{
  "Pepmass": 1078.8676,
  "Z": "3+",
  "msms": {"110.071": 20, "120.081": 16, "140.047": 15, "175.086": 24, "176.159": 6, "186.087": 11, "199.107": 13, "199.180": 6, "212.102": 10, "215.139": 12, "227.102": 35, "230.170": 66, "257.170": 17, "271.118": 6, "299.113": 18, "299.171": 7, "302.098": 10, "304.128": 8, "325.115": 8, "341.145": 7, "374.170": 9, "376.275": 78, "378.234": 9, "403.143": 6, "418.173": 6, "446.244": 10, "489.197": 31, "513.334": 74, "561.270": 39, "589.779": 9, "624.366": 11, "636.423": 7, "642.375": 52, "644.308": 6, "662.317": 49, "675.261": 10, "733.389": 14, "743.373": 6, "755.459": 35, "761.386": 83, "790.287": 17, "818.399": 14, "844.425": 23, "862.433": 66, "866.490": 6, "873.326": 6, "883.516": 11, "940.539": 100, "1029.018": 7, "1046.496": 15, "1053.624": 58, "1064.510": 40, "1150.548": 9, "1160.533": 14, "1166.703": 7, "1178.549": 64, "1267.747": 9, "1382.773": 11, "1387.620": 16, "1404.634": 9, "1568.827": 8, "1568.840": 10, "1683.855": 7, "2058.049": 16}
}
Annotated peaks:
376.28,y1 +K(+229.16)
513.33,y2 +H
257.17,y2 2+
642.38,y3 +E
755.46,y4 +I
378.23,y4 2+
883.52,y5 +Q
940.54,y6 +G
1053.62,y7 +L
1166.70,y8 +L
1267.75,y9 +T
1382.77,y10 +D
1568.84,y12 +GE
1683.86,y13 +D
1029.02,y16 2+ +PEF
446.24,b2 +(+229.16)-SE
561.27,b3 +D
662.32,b4 +T
761.39,b5 +V
862.43,b6 +T
1064.51,b7 +W(+15.99)
1178.55,b8 +N
1404.63,b10 +PE
624.37,y3-H2O
866.49,y5-NH3
644.31,b4-H2O
743.37,b5-H2O
844.43,b6-H2O
1046.50,b7-H2O
1160.53,b8-H2O
1387.62,b10-NH3
733.39,a5
1150.55,a8
186.09,int(GQ)
199.11,int(PE-CO)
212.10,int(NP)
215.14,int(TL)
227.10,int(PE)
299.17,int(LGQ)
302.10,int(DGE)
304.13,int(TW(+15.99))
341.15,int(NPE)
374.17,int(PEF)
403.14,int(GEDT)
418.17,int(TW(+15.99)N)
489.20,int(PEFD)
675.26,int(PEFDGE)
110.07,imm(H)
120.08,imm(F)
230.17,cleaved tag
Shortlist:
  (+229.16)-SEDTVTW(+15.99)NPEFDGEDTLLGQIEHK(+229.16) [90%]
Mods: a TMT 6/10/11-plex tag on the N-terminus, oxidation on W7 and a TMT 6/10/11-plex tag on K24
Elemental formula: C136[13C]8H218N32[15N]2O50
Explained intensity: 89%
Bonds covered: 20 of 23
Protein match: Nucleophosmin (NEMVEDRAFT_v1g241784, A7RZK8)
Residues: 17-40
Residues the ladder does not order: S1-E2, P9-E10, G13-E14

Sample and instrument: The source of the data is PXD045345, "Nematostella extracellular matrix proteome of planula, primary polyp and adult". The analysed material came from Nematostella vectensis. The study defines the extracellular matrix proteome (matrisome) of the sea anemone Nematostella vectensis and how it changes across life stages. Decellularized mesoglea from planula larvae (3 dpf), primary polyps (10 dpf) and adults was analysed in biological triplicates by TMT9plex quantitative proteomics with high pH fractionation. Sample details: material: decellularized mesoglea (extracellular matrix). Proteins were cut into peptides with trypsin. The mass spectrometer was Q Exactive.